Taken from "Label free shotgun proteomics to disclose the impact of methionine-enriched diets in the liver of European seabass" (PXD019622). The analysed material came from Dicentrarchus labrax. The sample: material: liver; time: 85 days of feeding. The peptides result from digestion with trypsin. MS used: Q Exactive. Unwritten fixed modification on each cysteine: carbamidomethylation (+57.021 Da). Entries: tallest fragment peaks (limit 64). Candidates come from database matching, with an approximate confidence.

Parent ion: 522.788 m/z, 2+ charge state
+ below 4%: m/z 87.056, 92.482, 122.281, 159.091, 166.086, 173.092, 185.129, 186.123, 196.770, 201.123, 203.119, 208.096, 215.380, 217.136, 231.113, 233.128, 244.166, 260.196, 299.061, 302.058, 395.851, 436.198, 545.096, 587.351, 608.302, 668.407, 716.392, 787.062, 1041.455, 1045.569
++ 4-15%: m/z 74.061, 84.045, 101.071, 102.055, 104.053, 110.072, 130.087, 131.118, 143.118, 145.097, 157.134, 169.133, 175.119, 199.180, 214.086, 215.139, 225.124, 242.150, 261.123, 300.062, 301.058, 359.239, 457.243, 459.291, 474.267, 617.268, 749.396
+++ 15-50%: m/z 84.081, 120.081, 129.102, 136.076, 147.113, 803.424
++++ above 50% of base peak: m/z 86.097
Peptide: LQSELDALR
Assignment confidence: 0.99
Chemical formula: C44H77N13O16; Calculated monoisotopic mass: 1043.5611 Da; Explained intensity: 36%; Backbone bonds with an ion: 6 of 8; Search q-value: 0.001; Source protein: Microtubule-actin cross-linking factor 1 (macf1a, A0A8P4KRF0); Protein positions: 1329-1337; Precursor neutral mass: 1043.561 Da
Peak assignments: 175.119 is y1 +R, 359.239 is y3 +AL, 474.267 is y4 +D, 587.351 is y5 +L, 716.392 is y6 +E, 803.424 is y7 +S, 242.150 is b2 +LQ, 457.243 is y4-NH3, 225.124 is b2-NH3, 84.045 is Imm-E-H2O, 86.097 is Imm-L/I, 101.071 is Imm-Q, 102.055 is Imm-E